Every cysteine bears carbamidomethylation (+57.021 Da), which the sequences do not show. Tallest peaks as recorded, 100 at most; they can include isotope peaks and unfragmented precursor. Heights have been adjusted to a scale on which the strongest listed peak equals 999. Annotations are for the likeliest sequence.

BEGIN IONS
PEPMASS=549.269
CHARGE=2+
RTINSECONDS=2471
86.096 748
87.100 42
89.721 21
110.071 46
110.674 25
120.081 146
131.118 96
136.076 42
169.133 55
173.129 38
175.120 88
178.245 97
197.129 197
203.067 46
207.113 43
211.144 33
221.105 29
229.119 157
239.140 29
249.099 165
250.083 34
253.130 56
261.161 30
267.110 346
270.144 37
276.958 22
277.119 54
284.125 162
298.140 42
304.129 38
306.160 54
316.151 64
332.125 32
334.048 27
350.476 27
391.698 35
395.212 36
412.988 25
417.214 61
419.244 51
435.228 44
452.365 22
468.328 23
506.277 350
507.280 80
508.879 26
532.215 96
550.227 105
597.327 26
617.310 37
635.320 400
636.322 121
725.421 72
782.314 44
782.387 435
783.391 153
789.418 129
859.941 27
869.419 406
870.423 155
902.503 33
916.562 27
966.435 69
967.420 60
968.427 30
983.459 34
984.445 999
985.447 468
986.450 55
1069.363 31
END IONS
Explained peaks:
m/z 175.12: y_1 +R
m/z 635.32: y_5
m/z 782.39: y_6 +F
m/z 391.70: y_6^2+
m/z 869.42: y_7 +S
m/z 229.12: b_2 +EV
m/z 316.15: b_3 +S
m/z 617.31: y_5-H2O
m/z 298.14: b_3-H2O
m/z 86.10: imm. L/I
m/z 120.08: imm. F
m/z 87.10: imm. L/I isotope
m/z 636.32: y_5 isotope
m/z 783.39: y_6 isotope
m/z 870.42: y_7 isotope
Peptide call: EVSFDMLTR
Estimated confidence: 0.60
Next best: EVSDFMLTR (0.15)
Two adjacent residues could be the other way round.
Precursor neutral mass: 1096.523 Da

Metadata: The sample originates from Prevotella intermedia ATCC 25611 = DSM 20706. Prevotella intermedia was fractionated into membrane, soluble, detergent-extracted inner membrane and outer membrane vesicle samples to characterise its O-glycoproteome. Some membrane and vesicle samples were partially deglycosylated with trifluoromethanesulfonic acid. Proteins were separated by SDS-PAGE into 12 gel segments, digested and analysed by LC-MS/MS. Recorded for this sample: strain: ATCC 25611. For digestion, trypsin was used. Instrument: Orbitrap Fusion Lumos.